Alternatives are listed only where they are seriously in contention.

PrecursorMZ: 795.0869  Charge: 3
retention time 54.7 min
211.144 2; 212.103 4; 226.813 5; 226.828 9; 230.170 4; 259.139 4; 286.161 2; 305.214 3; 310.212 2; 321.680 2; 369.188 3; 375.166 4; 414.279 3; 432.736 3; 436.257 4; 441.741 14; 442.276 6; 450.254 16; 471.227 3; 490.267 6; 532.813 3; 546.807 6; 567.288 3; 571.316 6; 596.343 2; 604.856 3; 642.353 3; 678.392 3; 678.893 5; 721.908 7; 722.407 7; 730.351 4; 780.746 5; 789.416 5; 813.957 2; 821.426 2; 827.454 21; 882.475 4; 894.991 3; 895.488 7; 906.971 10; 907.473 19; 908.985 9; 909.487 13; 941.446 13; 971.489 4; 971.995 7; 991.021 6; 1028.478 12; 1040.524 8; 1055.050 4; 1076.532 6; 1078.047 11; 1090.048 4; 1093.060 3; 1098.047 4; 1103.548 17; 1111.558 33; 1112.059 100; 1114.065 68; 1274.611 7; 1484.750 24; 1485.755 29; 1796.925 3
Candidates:
1) [+304.2071]-HEATRPLVFSPNYYQTR | almost certain, 99%
Mods: a TMTpro tag on the N-terminus | Molecular formula: C102[13C]7H164N28[15N]2O30 | Mass error: -0.7 ppm | Bond coverage: 10 of 16 | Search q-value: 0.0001 | Measured neutral mass: 2382.239 Da | Order taken from the database: T4-R5, P6-L7, P11-N12, Y14-R17
Peak assignments: y4 = 567.29, y5 = 730.35, y7 = 941.45, y7(2+) = 471.23, y8 = 1028.48, y10 = 1274.61, y12 = 1484.75, y15(2+) = 906.97, y16(2+) = 971.49, b1 = 442.28, b2 = 571.32, b2(2+) = 286.16, b3 = 642.35, b3(2+) = 321.68, b5(2+) = 450.25, b8(2+) = 604.86, b9(2+) = 678.39, b10(2+) = 721.91, b12(2+) = 827.45, b13(2+) = 908.99, y2-NH3 = 259.14, b5-NH3 = 882.48, b5-NH3(2+) = 441.74, b6-NH3(2+) = 490.27, b7-NH3(2+) = 546.81, b8-NH3(2+) = 596.34, a1 = 414.28, precursor-NH3(3+) = 789.42, internal PLV = 310.21, internal PNY = 375.17, intact tag = 305.21, b9(2+) iso1 = 678.89, b10(2+) iso1 = 722.41, y15(2+) iso1 = 907.47, b13(2+) iso1 = 909.49, y16(2+) iso1 = 972.00, y12 iso1 = 1485.76

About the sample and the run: Cleavage enzyme: trypsin. Acquisition was done on Orbitrap Fusion Lumos.